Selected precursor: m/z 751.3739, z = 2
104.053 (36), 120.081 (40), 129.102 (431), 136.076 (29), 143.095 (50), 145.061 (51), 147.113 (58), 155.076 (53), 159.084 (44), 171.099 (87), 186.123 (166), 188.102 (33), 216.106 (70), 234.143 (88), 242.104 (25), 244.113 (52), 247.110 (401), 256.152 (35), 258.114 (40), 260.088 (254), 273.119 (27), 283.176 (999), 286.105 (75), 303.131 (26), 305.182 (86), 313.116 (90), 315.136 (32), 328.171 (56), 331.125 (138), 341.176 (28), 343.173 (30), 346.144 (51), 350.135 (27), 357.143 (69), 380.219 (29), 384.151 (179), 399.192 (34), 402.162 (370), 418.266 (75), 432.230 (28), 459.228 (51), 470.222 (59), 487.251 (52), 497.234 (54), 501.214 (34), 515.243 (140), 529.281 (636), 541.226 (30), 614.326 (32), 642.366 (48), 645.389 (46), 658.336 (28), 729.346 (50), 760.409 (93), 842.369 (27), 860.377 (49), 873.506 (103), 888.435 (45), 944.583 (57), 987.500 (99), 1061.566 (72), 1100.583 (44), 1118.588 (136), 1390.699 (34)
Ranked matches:
* SGDAAIVDMIPGKPM (prob. 0.99)
PTMs: none | Error: +1.1 ppm | Bond coverage: 11 of 14 | Observed mass: 1500.733 Da | Residues whose order the peaks leave open: S1-G2, G12-K13, P14-M15
Annotated peaks: imm(M) 104.053 | b2 145.061 | internal-GK 186.123 | y2 247.110 | b3 260.088 | internal-PGK 283.176 | a4 303.131 | b4-H2O 313.116 | b4 331.125 | internal-VDM 346.144 | b5-H2O 384.151 | b5 402.162 | y4 432.230 | internal-IVDM 459.228 | a6 487.251 | b6-H2O 497.234 | b6 515.243 | y5 529.281 | b7 614.326 | y6 642.366 | b8 729.346 | b9-H2O 842.369 | b9 860.377 | y8 888.435 | y9 987.500 | y10 1100.583

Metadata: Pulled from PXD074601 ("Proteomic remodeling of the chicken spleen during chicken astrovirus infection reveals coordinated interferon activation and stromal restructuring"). Sample from Gallus gallus. The sample: strain: specific-pathogen-free White Leghorn; material: spleen; time: 4 days post-infection. enzyme=trypsin. Which instrument? Q Exactive.